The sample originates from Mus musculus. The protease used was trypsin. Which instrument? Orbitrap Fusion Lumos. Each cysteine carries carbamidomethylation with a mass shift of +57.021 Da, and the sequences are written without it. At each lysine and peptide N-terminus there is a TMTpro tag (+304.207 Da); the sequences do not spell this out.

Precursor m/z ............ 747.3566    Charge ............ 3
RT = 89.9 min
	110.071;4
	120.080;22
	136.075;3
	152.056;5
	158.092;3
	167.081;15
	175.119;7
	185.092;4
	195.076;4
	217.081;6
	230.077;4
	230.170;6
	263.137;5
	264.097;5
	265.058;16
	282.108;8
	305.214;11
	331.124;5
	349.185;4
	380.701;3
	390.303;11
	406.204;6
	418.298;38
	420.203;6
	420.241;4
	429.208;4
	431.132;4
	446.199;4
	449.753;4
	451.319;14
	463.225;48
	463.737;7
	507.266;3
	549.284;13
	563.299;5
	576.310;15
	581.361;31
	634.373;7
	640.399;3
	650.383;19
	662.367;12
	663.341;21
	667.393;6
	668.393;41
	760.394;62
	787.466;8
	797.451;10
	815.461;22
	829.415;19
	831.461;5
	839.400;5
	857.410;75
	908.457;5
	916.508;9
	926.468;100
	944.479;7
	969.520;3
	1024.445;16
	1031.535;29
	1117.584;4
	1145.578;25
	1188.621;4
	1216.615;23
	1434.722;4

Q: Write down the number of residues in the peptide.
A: It contains 18 residues.

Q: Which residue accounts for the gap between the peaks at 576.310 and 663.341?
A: They sit 87.031 apart, and that matches serine (S) (residue mass 87.032).

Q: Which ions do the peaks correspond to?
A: 926.468 [y10-H3PO4], 760.394 [y8], 463.225 [y5], 668.393 [b3], 418.298 [b1], 581.361 [b2], 1031.535 [b6], 1145.578 [b7], 1216.615 [b8], 120.080 [immonium F], 815.461 [b4], 663.341 [y7], 650.383 [b3-H2O], 829.415 [y9-H3PO4], 1024.445 [y10], 265.058 [PS[Phospho] internal], 167.081 [PS-H2O internal], 576.310 [y6], 305.214 [whole tag], 390.303 [a1], 797.451 [b4-H2O], 916.508 [b5], 787.466 [a4], 463.737 [y10-H3PO4++], 175.119 [y1], 217.081 [TD internal], 406.204 [y4], 331.124 [TDN internal], 349.185 [y3], 446.199 [y5-NH3], 230.077 [DN internal], 1117.584 [a7], 185.092 [PS internal], 1188.621 [a8], 380.701 [y8++], 136.075 [immonium Y], 640.399 [a3], 158.092 [y1-NH3]

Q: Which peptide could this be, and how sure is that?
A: IYSFTDNAPS[Phospho]PSIGGSSR, very strong, 99%

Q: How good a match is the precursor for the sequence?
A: Taking 747.3567 as the calculated m/z, the error equals -0.1 ppm.

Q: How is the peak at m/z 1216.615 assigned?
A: Ion b8 is the peak at m/z 1216.615: the first 8 residues (IYSFTDNA), charge 1+.

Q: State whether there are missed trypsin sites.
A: The peptide contains none.

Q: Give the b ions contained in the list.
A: b1, b2, b3, b4, b5, b6, b7 and b8.